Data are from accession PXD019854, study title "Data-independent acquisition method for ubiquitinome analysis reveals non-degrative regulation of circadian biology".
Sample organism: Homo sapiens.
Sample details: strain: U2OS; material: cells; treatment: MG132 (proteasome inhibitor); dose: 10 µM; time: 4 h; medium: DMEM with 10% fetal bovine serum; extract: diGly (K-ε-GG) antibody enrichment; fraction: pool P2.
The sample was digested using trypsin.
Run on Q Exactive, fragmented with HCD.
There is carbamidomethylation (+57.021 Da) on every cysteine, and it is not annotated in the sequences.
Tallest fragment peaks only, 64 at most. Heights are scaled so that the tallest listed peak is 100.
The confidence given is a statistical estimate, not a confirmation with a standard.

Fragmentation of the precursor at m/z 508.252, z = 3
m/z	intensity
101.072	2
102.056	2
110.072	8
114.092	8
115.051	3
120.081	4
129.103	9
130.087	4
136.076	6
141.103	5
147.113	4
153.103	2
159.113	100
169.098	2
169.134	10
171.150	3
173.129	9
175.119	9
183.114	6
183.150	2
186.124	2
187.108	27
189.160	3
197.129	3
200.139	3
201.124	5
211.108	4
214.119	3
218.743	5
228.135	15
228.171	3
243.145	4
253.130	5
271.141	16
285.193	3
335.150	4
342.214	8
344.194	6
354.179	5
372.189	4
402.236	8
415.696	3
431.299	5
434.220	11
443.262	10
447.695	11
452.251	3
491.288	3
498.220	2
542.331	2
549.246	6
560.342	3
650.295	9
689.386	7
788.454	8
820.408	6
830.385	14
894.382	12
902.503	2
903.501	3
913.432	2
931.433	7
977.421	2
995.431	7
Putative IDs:
  SVVK[GG]TPM[Oxidation]TDVCR, high, 99%
Molecular formula: C61H107N19O22S2
Explained intensity: 54%
Bonds covered: 8 of 11
Protein match: Laminin subunit beta-1 (LAMB1, P07942)
Position in protein: 745-756
Species: Homo sapiens
Precursor neutral mass: 1521.734 Da
Marked peaks: 159.113 [a2], 169.098 [b2-H2O], 175.119 [y1], 187.108 [b2], 335.150 [y2], 342.214 [internal-VK[GG]], 344.194 [internal-K[GG]T], 415.696 [y7-CH4SO++], 434.220 [y3], 443.262 [internal-VK[GG]T], 447.695 [y7++], 498.220 [y8++], 542.331 [internal-VVK[GG]T], 549.246 [y4], 650.295 [y5], 830.385 [y7-CH4SO], 894.382 [y7], 931.433 [y8-CH4SO], 977.421 [y8-H2O], 995.431 [y8]